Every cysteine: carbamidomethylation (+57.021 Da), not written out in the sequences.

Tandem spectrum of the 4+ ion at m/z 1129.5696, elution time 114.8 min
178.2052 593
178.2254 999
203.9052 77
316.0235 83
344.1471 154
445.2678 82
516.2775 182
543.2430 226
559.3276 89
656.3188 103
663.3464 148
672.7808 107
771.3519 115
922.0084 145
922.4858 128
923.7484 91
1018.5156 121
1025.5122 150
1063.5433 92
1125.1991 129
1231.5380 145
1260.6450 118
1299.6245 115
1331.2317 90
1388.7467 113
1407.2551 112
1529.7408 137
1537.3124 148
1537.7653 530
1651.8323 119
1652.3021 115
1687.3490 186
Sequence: unknown
Measured neutral mass: 4514.249 Da

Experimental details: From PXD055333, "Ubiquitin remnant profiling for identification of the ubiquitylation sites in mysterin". Taxonomy: Homo sapiens. Sample details: strain: HEK293T; material: cells; genotype: mysterin RING finger and RZ finger mutant (H4014N/H4509A) overexpression; extract: K-ε-GG ubiquitin remnant peptide enrichment. Proteins were digested with trypsin. These are HCD spectra acquired on Orbitrap Fusion Lumos.